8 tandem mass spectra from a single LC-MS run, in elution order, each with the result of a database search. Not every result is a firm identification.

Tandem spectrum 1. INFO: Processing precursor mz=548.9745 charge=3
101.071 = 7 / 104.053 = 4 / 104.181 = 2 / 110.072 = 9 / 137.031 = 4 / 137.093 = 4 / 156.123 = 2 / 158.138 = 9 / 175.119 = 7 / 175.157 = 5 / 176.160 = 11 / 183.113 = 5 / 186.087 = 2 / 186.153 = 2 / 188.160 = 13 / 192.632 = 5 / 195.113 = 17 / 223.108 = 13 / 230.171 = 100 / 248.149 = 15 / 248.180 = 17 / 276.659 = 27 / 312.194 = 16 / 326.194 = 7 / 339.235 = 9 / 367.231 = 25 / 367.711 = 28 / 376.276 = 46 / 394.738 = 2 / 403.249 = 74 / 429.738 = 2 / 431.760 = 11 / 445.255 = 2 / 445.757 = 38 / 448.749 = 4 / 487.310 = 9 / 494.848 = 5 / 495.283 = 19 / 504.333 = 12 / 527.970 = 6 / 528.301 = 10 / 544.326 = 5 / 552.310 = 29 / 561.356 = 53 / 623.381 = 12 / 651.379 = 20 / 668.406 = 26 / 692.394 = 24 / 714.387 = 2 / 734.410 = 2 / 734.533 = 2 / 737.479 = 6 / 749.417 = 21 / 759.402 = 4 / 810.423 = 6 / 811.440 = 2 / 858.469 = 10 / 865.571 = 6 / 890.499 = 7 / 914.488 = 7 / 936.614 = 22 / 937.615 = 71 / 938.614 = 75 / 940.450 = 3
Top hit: unknown

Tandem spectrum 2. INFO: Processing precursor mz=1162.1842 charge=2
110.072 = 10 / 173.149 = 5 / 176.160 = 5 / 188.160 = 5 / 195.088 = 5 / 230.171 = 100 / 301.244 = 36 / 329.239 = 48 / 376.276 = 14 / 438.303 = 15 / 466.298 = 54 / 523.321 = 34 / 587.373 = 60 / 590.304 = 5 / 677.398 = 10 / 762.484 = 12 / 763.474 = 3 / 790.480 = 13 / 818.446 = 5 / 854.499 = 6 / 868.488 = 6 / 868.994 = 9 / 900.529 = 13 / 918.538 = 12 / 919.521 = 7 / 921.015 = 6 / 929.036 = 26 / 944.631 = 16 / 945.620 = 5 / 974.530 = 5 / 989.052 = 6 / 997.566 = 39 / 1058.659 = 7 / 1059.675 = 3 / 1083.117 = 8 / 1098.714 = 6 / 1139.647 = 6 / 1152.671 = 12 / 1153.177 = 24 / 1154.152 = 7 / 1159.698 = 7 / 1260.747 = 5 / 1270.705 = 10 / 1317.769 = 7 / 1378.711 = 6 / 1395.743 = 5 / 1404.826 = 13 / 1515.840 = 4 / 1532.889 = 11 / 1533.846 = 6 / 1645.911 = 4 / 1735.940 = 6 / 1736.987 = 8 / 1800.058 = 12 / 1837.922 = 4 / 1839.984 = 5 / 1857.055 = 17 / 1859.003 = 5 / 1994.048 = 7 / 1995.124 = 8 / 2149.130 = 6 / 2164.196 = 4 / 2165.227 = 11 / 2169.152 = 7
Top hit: [TMT6plex]-VHGPGIQSGTTNK[TMT6plex]PNK[TMT6plex] isolated at M+1 (prob. 99%)
Interpreted peaks:
110.07: imm H
195.09: int HG
230.17: cleaved tag
301.24: a1
329.24: b1
376.28: y1
438.30: a2
466.30: b2
523.32: b3
587.37: y3
677.40: b5
762.48: a6
790.48: b6
868.49: b13++
868.99: b13++ iso1
900.53: y13++
918.54: b7
929.04: y14++
944.63: y4
989.05: y15-NH3++
997.57: y15++
1058.66: y5
1152.67: precursor-H2O++
1153.18: precursor-NH3++
1317.77: y8
1378.71: b12
1404.83: y9
1515.84: y10-NH3
1532.89: y10
1800.06: y13
1857.06: y14

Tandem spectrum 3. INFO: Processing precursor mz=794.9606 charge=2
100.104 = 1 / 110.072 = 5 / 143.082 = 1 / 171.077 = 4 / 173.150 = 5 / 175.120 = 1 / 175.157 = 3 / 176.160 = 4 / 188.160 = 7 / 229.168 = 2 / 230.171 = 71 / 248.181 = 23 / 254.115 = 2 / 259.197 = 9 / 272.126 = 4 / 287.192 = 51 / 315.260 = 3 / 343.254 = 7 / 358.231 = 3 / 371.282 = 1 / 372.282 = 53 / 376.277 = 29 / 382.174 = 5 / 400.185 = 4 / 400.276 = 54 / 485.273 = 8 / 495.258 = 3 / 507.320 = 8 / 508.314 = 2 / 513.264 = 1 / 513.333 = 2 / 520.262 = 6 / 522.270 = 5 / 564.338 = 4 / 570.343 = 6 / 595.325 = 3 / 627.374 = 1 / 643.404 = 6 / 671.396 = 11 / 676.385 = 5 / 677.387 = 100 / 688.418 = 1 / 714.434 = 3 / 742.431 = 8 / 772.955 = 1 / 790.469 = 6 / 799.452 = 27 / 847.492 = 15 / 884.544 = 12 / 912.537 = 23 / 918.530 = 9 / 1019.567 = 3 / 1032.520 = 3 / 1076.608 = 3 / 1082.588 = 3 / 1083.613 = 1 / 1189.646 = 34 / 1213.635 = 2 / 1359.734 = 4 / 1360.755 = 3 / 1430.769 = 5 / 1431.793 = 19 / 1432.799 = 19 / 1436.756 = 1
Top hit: [TMT6plex]-GLP[Oxidation]GTAGLP[Oxidation]GMK[TMT6plex] (prob. 90%)
Interpreted peaks:
143.08: int P[Oxidation]G-CO
171.08: int P[Oxidation]G
230.17: cleaved tag
254.12: int P[Oxidation]GT-H2O
259.20: a1
272.13: int P[Oxidation]GT
287.19: b1
372.28: a2
376.28: y1
400.19: int P[Oxidation]GTAG
400.28: b2
507.32: y2
513.26: int P[Oxidation]GTAGL
564.34: y3
570.34: b4
595.33: y10++
671.40: b5
677.39: y4
714.43: a6
742.43: b6
790.47: y5
799.45: b7
847.49: y6
884.54: a8
912.54: b8
918.53: y7
1076.61: y9
1189.65: y10
1213.64: b11

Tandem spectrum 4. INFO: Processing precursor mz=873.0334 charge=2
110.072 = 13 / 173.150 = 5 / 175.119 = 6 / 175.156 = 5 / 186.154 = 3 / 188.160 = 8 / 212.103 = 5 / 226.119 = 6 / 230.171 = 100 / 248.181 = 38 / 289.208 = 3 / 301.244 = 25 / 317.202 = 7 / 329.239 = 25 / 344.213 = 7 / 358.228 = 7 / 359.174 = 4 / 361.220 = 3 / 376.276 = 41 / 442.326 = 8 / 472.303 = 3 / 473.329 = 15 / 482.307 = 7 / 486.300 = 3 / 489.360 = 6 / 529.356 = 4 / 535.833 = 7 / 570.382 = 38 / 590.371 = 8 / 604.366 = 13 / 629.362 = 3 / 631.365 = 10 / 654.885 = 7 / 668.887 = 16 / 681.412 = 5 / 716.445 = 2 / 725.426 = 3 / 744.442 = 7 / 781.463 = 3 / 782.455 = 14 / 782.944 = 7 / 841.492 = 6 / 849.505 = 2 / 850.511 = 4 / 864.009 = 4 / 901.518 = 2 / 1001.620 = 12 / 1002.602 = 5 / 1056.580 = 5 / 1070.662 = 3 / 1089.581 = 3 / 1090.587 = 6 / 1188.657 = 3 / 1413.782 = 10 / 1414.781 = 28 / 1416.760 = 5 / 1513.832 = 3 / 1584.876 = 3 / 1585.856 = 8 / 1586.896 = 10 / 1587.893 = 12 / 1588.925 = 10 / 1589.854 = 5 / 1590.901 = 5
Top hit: [TMT6plex]-VLSHNLC[Carbamidomethyl]TVLK[TMT6plex] isolated at M+3 (prob. 98%)
Interpreted peaks:
110.07: imm H
230.17: cleaved tag
301.24: a1
329.24: b1
376.28: y1
442.33: b2
489.36: y2
529.36: b3
849.51: y5
850.51: y5 iso1

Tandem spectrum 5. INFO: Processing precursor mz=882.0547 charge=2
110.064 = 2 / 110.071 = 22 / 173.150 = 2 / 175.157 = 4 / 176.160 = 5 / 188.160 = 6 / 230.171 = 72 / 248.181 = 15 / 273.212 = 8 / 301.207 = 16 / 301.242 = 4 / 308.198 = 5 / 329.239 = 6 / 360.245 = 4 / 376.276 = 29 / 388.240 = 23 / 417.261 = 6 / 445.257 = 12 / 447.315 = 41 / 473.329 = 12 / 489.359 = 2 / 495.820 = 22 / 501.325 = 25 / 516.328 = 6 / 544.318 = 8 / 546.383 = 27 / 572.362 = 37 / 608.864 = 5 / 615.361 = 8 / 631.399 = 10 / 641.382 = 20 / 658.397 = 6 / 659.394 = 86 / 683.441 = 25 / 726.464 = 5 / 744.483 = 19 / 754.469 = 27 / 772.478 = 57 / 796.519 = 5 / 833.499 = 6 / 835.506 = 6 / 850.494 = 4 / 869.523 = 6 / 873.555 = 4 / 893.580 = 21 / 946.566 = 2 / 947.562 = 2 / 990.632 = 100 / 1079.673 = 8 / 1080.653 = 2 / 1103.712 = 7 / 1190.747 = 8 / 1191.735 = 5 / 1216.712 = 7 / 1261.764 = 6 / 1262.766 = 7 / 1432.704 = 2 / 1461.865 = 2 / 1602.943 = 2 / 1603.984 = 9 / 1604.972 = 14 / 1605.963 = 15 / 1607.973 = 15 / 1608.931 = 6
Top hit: [TMT6plex]-ASLASLPPLHVAK[TMT6plex] isolated at M+1 (prob. 99%)
Interpreted peaks:
110.07: imm H
230.17: cleaved tag
273.21: a1
301.21: b1
308.20: int LPP
360.25: a2
376.28: y1
388.24: b2
445.26: int PPLH
447.32: y2
473.33: a3
495.82: y7++
501.33: b3
546.38: y3
572.36: b4
608.86: b10++
615.36: int PPLHVA
631.40: y10++
641.38: b5-H2O
658.40: b11++
659.39: b5
683.44: y4
744.48: a6
754.47: b6-H2O
772.48: b6
796.52: y5
869.52: b7
893.58: y6
990.63: y7
1079.67: b9
1103.71: y8
1190.75: y9
1216.71: b10

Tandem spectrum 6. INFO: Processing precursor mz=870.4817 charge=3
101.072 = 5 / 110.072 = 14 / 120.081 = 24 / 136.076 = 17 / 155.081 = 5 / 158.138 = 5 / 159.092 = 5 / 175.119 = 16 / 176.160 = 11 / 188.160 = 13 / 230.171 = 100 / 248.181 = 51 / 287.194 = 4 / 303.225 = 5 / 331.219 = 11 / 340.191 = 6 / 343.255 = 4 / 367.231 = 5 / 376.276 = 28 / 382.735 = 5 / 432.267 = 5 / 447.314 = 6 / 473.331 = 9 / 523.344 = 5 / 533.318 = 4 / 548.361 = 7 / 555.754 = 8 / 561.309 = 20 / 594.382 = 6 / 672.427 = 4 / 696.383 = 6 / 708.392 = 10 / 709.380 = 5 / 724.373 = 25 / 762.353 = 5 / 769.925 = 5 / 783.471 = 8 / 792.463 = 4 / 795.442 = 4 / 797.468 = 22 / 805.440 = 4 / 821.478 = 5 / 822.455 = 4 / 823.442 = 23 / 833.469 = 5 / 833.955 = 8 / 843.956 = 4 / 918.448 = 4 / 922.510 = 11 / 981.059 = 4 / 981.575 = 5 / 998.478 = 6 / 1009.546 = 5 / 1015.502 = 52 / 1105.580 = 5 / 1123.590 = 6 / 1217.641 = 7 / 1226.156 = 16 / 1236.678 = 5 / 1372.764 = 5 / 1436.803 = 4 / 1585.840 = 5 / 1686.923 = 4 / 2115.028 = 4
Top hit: [TMT6plex]-TTEYVVSNLK[TMT6plex]PGVNYYFR isolated at M+1 (prob. 99%)
Interpreted peaks:
120.08: imm F
136.08: imm Y
155.08: int PG
175.12: y1
230.17: cleaved tag
303.23: a1
331.22: b1
432.27: b2
533.32: a3
561.31: b3
672.43: int SNLK[TMT6plex]
696.38: a4
724.37: b4
762.35: y5
795.44: a5
797.47: b10++
823.44: b5
843.96: y12++
918.45: y7
922.51: b6
981.06: b14++
998.48: y8-NH3
1009.55: b7
1015.50: y8
1105.58: b8-H2O
1123.59: b8
1236.68: b9
1372.76: y9
1686.92: y12

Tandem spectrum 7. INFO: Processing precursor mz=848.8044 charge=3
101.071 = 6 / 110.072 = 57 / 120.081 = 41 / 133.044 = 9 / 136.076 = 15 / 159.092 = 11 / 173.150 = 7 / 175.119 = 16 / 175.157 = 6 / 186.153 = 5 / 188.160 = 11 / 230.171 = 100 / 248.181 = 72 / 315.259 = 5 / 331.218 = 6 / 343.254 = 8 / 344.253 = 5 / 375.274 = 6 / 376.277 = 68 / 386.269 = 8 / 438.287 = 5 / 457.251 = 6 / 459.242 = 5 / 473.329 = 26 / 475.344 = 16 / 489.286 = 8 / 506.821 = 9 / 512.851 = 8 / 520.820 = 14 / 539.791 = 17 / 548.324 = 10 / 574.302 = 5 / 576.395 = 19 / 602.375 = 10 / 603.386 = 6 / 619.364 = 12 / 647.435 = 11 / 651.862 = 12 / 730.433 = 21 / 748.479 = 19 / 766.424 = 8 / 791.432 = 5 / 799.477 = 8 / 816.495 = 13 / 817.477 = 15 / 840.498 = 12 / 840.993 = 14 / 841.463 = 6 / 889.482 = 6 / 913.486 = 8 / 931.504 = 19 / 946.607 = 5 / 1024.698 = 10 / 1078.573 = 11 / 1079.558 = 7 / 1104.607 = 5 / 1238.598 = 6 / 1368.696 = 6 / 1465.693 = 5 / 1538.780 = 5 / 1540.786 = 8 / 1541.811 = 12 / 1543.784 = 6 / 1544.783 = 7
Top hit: [TMT6plex]-TGTLQSNFC[Carbamidomethyl]ASSLVVTATVK[TMT6plex] isolated at M+2 (prob. 99%)
Interpreted peaks:
101.07: imm Q
120.08: imm F
133.04: imm C(cam)
230.17: cleaved tag
331.22: b1
376.28: y1
475.34: y2
489.29: b3
576.40: y3
602.38: b4
647.44: y4
730.43: b5
748.48: y5
817.48: b6
913.49: b7-H2O
931.50: b7
946.61: y7
1078.57: b8
1238.60: b9
1465.69: b12-H2O

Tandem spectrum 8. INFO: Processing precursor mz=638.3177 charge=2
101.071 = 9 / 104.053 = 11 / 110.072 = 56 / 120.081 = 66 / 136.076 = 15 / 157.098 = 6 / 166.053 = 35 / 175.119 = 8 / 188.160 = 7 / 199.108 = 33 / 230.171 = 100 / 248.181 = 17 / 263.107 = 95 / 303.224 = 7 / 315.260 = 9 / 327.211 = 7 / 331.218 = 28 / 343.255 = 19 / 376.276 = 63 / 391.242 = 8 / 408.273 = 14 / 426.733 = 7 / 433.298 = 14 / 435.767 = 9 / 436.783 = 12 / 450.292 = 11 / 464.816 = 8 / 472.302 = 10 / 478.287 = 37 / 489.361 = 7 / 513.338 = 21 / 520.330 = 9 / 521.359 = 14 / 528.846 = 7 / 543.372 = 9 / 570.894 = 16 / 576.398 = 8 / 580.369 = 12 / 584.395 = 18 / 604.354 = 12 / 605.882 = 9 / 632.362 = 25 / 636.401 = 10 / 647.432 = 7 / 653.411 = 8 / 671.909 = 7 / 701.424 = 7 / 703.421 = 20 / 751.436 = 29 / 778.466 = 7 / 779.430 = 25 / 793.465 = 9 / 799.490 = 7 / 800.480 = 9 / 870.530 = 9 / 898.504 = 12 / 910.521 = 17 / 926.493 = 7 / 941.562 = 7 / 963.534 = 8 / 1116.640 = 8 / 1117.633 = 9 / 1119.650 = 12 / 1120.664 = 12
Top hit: [TMT6plex]-TFPGFFSPM[Oxidation] (prob. 98%)
Interpreted peaks:
104.05: imm M
120.08: imm F
166.05: y1
199.11: y2-CH4SO
230.17: cleaved tag
263.11: y2
303.22: a1
331.22: b1
450.29: a2
478.29: b2
632.36: b4
751.44: a5
779.43: b5
898.50: a6
926.49: b6

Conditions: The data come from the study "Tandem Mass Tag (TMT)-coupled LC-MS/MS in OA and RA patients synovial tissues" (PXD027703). The material is from Homo sapiens. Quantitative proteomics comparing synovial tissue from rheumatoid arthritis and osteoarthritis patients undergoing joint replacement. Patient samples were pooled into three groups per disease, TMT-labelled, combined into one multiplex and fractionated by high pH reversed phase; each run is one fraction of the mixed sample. Proteins were proteolysed with trypsin. Measured on Q Exactive (HCD).